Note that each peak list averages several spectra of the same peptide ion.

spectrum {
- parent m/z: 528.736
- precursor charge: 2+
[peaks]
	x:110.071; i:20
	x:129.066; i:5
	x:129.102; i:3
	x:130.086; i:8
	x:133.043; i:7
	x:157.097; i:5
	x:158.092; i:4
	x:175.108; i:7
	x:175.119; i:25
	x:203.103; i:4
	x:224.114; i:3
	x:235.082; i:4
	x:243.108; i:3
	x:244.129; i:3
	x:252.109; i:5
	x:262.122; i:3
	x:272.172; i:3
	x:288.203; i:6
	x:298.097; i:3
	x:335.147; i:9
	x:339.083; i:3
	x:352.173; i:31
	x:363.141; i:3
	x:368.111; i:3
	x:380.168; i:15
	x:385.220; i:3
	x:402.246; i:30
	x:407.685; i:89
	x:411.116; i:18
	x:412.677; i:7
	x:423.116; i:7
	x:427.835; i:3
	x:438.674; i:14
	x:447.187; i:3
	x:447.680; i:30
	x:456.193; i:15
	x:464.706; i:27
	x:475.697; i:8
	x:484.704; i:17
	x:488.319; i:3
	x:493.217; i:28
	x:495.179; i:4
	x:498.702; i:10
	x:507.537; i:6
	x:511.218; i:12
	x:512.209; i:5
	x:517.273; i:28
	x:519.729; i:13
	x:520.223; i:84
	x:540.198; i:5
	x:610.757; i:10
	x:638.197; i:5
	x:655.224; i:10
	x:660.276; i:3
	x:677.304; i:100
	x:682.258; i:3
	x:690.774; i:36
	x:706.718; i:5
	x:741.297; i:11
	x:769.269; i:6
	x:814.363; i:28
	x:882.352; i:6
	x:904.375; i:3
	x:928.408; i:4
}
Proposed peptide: AGNHC[Carbamidomethyl]DNLR
Confidence: 99%
Other candidates: -
Mods: carbamidomethylation on C5
Monoisotopic mass: 1055.4567 Da
Explained intensity: 72%
Backbone bonds with an ion: 8 of 8
Protein's organism: Homo sapiens
Peak labels: imm H = 110.071, b2 = 129.066, imm C(cam) = 133.043, y1-17 = 158.092, y1 = 175.119, int. NH-28 = 224.114, b3 = 243.108, int. NH = 252.109, y2 = 288.203, int. HC[Carbamidomethyl] = 298.097, a4 = 352.173, b4-17 = 363.141, b4 = 380.168, y3-17 = 385.220, y3 = 402.246, y6^2+ = 407.685, y7-17^2+ = 456.193, y7^2+ = 464.706, y8-17^2+ = 484.704, y8^2+ = 493.217, a5 = 512.209, y4 = 517.273, p-18^2+ = 519.729, p-17^2+ = 520.223, b5 = 540.198, b6-17 = 638.197, b6 = 655.224, y5-17 = 660.276, y5 = 677.304, b7 = 769.269, y6 = 814.363, b8 = 882.352, y7 = 928.408

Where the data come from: Sample from Homo sapiens. The peptide ions were fragmented by HCD.